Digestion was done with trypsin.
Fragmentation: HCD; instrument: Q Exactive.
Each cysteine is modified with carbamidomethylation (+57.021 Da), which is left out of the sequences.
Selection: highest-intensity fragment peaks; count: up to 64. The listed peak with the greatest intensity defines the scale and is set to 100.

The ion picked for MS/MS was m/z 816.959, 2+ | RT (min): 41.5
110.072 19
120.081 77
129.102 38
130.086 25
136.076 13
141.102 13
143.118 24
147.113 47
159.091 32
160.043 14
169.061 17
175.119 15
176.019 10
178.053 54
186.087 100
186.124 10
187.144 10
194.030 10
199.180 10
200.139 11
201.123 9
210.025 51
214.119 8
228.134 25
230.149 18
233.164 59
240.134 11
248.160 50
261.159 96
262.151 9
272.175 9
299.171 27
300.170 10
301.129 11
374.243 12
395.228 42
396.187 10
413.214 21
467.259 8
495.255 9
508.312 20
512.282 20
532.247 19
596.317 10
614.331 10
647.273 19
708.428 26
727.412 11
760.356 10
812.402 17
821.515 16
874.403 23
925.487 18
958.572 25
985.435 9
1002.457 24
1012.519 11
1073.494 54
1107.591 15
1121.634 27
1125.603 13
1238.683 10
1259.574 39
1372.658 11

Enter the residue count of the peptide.
14 residues long.

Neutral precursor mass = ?
1631.903 Da, the result of (m/z minus 1.00728) times 2.

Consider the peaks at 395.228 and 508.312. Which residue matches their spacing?
The spacing comes out at 113.084. That corresponds to leucine or isoleucine (L/I), residue mass 113.084.

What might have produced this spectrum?
ANLNVYHISIIFTK
Conf.: very high

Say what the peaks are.
* 110.072 = Imm-H
* 120.081 = Imm-F
* 129.102 = y1-H2O
* 130.086 = y1-NH3
* 136.076 = Imm-Y
* 147.113 = y1
* 169.061 = b2-NH3
* 186.087 = b2
* 186.124 = internal NV-CO
* 200.139 = internal NL-CO
* 201.123 = internal IS
* 214.119 = internal NV
* 228.134 = internal NL
* 230.149 = y2-H2O
* 248.160 = y2
* 299.171 = b3
* 301.129 = internal YH
* 395.228 = y3
* 396.187 = b4-NH3
* 413.214 = b4
* 495.255 = b5-NH3
* 508.312 = y4
* 512.282 = b5
* 708.428 = y6
* 812.402 = b7
* 821.515 = y7
* 925.487 = b8
* 958.572 = y8
* 1012.519 = b9
* 1107.591 = b10-H2O
* 1121.634 = y9
* 1125.603 = b10
* 1238.683 = b11
Likely also present: FLIWAQNIDENNR [z=2] - y1 175.119, b2 261.159, b3 374.243, y4 532.247, y5 647.273, y6 760.356, y7 874.403, y8 1002.457, y9 1073.494, y10 1259.574, y11 1372.658